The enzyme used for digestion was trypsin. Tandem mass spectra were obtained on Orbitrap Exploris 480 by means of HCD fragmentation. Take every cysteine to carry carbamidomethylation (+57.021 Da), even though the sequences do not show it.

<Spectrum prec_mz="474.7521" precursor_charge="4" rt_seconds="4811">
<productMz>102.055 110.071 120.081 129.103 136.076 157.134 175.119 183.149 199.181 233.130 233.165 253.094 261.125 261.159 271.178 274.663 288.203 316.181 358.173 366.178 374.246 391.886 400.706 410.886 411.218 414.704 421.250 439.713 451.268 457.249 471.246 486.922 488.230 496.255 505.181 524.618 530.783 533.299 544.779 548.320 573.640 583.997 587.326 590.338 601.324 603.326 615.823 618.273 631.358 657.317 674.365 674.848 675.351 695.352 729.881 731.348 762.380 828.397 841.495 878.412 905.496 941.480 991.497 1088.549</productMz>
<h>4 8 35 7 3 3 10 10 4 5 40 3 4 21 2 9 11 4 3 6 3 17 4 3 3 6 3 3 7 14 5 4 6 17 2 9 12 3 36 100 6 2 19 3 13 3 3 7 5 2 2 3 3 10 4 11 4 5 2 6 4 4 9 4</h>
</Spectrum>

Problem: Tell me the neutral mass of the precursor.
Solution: Evaluating 4 × (m/z − 1.00728) gives 1894.979 Da.

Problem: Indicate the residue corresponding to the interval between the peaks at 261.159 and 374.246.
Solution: The two peaks differ by 113.087; this matches leucine or isoleucine (L/I), residue mass 113.084.

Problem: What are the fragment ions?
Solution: 110.071 is imm(H), 120.081 is imm(F), 136.076 is imm(Y), 175.119 is y1, 233.130 is internal IM(ox)-CO, 233.165 is a2, 253.094 is internal DH, 261.125 is internal IM(ox), 261.159 is b2, 271.178 is y2-NH3, 274.663 is y4 2+, 288.203 is y2, 366.178 is internal LDH, 374.246 is b3, 451.268 is y3, 496.255 is b8 2+, 505.181 is internal DHHD, 544.779 is b9 2+, 548.320 is y4, 601.324 is b10 2+, 631.358 is y5-CH4SO, 674.848 is b11 2+, 675.351 is b11 2+ isotope, 695.352 is y5, 841.495 is y7-CH4SO, 905.496 is y7, 991.497 is b8, 1088.549 is b9

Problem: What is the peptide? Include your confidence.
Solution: LFLLDHHDPIM(ox)PYLR
Confidence in the match: 99%

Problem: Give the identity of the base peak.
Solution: The identity of the m/z 548.320 peak is y4: the last 4 residues (PYLR), charge 1+.

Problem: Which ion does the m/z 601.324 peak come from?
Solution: Identity of m/z 601.324: b10 2+ - the first 10 residues (LFLLDHHDPI), charge 2+.